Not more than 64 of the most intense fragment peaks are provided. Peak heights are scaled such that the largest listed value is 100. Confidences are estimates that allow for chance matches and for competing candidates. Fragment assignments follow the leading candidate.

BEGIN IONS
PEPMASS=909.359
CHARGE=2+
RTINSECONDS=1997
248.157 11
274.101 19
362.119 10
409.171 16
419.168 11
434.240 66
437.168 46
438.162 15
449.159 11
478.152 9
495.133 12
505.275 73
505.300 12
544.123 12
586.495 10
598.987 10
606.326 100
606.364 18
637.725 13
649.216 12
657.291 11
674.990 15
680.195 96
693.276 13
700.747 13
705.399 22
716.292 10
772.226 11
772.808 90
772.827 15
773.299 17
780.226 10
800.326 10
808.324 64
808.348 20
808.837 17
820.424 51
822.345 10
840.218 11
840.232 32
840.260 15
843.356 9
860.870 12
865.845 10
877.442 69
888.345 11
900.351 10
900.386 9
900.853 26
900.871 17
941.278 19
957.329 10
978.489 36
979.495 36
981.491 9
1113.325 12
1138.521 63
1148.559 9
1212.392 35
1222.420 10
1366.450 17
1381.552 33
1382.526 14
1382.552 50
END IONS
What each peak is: y2 248.157 | b3 274.101 | a4 409.171 | y3 434.240 | b4 437.168 | y4 505.275 | y5 606.326 | b5 680.195 | y6 705.399 | y12^2 772.808 | y13^2 808.324 | y7 820.424 | b6 840.232 | y14^2 865.845 | y8 877.442 | parent-H2O^2 900.351 | parent-NH3^2 900.853 | b7 941.278 | y9 978.489 | y9 13C 979.495 | b9 1113.325 | y10 1138.521 | b10 1212.392 | b12-H2O 1366.450 | y11 1381.552 | y11 13C 1382.552
First choice: SDAYY[+79.9663]C[+57.0215]TGDVTAWTK - 99%
Modifications: phosphorylation on Y5 and carbamidomethylation on C6
Chemical formula: C76H109N18O30PS
Theoretical neutral mass: 1816.7015 Da
Share of listed intensity explained: 70%
Backbone bonds with an ion: 13 of 14
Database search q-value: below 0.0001

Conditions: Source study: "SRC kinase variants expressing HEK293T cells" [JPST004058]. Biological source: Homo sapiens. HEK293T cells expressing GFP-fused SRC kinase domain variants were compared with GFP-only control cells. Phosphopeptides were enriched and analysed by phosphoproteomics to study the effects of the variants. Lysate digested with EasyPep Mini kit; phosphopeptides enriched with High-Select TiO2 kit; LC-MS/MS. Conditions of this sample: strain: HEK293T; material: cell lysate; extract: TiO2 phosphopeptide enrichment. For digestion, trypsin was used.